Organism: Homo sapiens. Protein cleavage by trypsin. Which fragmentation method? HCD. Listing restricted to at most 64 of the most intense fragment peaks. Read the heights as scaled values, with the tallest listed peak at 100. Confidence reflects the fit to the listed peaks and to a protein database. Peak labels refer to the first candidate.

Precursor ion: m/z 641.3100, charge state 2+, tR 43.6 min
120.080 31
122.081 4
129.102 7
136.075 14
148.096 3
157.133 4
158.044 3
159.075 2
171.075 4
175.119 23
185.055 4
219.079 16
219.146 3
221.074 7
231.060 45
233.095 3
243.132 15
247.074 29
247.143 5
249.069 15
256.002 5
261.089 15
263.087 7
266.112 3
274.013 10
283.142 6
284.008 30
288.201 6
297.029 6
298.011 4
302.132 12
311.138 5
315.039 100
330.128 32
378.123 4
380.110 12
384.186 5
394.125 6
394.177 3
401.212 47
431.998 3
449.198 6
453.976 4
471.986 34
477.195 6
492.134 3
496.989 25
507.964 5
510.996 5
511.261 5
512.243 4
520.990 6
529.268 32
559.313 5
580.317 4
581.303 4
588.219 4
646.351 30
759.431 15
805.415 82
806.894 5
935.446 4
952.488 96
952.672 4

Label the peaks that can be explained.
175.119 y1+ +R, 401.212 y3+ +PE, 529.268 y4+ +Q, 805.415 y6+ +YL, 952.488 y7+ +F, 231.060 b2+ +N[Deamidated]D, 330.128 b3+ +V, 477.195 b4+ +F, 384.186 y3-NH3+, 511.261 y4-H2O+, 512.243 y4-NH3+, 302.132 a3+, 449.198 a4+, 219.146 int(VF-CO), 247.143 int(VF), 283.142 int(FY-CO), 311.138 int(FY), 120.080 imm. F, 136.075 imm. Y

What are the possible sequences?
N[Deamidated]DVFYLQPER (confidence 99%)

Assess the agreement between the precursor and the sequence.
The expected m/z is 641.3091, making the error +1.3 ppm.

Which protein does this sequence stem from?
Zinc finger MYM-type protein 3 (ZMYM3, Q14202), residues 1315 to 1324 (not unique: other genes encoding it, 1).

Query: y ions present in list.
y1, y3, y4, y6 and y7.

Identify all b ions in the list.
b2, b3 and b4.